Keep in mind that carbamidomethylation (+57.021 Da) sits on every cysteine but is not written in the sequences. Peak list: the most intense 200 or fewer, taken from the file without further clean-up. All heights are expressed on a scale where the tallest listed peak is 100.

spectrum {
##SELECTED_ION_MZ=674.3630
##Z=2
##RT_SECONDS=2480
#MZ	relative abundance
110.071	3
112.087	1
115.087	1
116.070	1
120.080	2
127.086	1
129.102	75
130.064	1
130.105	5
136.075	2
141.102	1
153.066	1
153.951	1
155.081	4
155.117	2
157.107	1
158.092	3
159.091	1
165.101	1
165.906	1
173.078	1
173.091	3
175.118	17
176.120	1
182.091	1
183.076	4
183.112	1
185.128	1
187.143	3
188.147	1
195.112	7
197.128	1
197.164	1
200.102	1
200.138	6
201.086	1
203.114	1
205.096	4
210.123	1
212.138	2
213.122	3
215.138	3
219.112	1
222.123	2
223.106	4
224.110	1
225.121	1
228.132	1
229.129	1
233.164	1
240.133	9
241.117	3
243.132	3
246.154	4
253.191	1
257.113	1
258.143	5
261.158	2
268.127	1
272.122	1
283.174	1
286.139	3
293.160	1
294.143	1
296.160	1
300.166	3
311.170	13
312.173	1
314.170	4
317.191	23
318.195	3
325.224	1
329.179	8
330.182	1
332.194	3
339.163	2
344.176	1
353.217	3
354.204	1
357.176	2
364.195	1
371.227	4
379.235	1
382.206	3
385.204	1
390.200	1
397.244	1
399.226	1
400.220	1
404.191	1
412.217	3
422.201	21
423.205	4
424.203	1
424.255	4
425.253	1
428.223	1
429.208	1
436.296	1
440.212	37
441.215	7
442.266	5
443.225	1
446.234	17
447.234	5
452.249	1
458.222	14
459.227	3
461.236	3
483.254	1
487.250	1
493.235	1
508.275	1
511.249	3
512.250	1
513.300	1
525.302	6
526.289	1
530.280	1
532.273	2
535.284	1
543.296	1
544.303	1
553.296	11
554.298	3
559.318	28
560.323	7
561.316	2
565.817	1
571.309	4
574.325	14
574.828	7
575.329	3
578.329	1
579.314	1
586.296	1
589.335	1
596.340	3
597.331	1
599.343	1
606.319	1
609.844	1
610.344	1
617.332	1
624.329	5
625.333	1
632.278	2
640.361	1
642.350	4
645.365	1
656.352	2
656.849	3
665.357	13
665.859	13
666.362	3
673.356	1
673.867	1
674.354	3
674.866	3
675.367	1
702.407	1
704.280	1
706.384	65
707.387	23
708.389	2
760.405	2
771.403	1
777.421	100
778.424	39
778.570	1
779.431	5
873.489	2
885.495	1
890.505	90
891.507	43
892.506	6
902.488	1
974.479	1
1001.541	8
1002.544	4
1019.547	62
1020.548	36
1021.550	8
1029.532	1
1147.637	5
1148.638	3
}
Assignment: EAKELAFLEAAR - 0.99
PTMs: none
Share of listed intensity explained: 77%
Source protein: Ethanolamine-phosphate cytidylyltransferase (PCYT2, Q99447)
Location: 364-375
Taxon: Homo sapiens
Stretches of unproven order: none
Marked peaks:
  112.09 R-17 immonium
  120.08 F immonium
  157.11 y1-18
  158.09 y1-17
  173.09 a2
  175.12 y1
  176.12 y1+i
  183.08 b2-18
  185.13 LA internal
  200.14 AK internal
  201.09 b2
  215.14 EL-28 internal
  219.11 AF internal
  225.12 EL-18 internal
  229.13 y2-17
  233.16 FL-28 internal
  240.13 KE-18 internal
  243.13 EL internal
  246.15 y2
  258.14 KE internal
  261.16 FL internal
  272.12 EAA internal
  296.16 ELA-18 internal
  300.17 y3-17
  311.17 b3-18
  312.17 b3-18+i
  314.17 ELA internal
  317.19 y3
  318.20 y3+i
  329.18 b3
  330.18 b3+i
  332.19 LAF internal
  353.22 KEL-18 internal
  371.23 KEL internal
  385.20 LEAA internal
  390.20 FLE internal
  428.22 y4-18
  429.21 y4-17
  440.21 b4-18
  441.22 b4-18+i
  442.27 AKEL internal
  446.23 y4
  447.23 y4+i
  458.22 b4
  459.23 b4+i
  461.24 ELAF internal
  553.30 b5-18
  554.30 b5-18+i
  559.32 y5
  560.32 y5+i
  565.82 y10-17^2
  571.31 b5
  574.33 y10^2
  574.83 y10^2+i
  575.33 y10^2+2i
  609.84 y11^2
  610.34 y11^2+i
  624.33 b6-18
  625.33 b6-18+i
  665.36 precursor-18^2
  665.86 precursor-18^2+i
  666.36 precursor-18^2+2i
  706.38 y6
  707.39 y6+i
  708.39 y6+2i
  771.40 b7-18
  777.42 y7
  778.42 y7+i
  779.43 y7+2i
  890.51 y8
  891.51 y8+i
  892.51 y8+2i
  902.49 b8
  1001.54 y9-18
  1002.54 y9-18+i
  1019.55 y9
  1020.55 y9+i
  1021.55 y9+2i
  1147.64 y10
  1148.64 y10+i

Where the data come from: Species sampled: Homo sapiens. The digest was prepared with trypsin. MS2 fragmentation method: HCD.